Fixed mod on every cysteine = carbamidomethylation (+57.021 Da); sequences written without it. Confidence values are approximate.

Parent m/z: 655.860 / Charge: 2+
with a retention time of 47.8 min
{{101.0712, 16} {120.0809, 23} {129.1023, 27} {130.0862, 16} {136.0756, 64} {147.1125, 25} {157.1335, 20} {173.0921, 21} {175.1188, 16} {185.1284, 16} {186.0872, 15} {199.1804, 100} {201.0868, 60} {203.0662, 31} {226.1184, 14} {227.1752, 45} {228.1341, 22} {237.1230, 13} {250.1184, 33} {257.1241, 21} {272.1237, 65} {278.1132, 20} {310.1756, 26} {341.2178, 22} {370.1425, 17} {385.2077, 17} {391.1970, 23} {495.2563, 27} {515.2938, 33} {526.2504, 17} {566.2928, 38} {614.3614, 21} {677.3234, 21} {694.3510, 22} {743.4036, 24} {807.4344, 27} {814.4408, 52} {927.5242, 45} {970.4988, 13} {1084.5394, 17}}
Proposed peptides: {"LLNYLQAGQYK": "confident, 99%"}
PTMs: none
Elemental formula: C61H95N15O17
Theoretical neutral mass: 1309.7030 Da
Bond coverage: 8 of 10
Measured neutral mass: 1309.705 Da
Stretches of unproven order: G8-Q9
Explained peaks: imm(Q) (101.07), y1-H2O (129.10), y1-NH3 (130.09), imm(Y) (136.08), y1 (147.11), internal GQ (186.09), a2 (199.18), b2 (227.18), internal LN (228.13), internal NY-CO (250.12), internal QAG (257.12), internal NY (278.11), y2 (310.18), b3 (341.22), internal LNY (391.20), y4 (495.26), y5 (566.29), y6-NH3 (677.32), y6 (694.35), y7 (807.43), y8 (970.50), y9 (1084.54)

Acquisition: Origin (species): Synechococcus elongatus PCC 7942 = FACHB-805. Recorded for this sample: strain: PCC 7942; material: isolated thylakoid membranes; genotype: wild type; medium: BG11; treatment: growth light (40 µmol photons m-2 s-1); time: 14 days. Protein digestion was performed with trypsin. Measured on Q Exactive.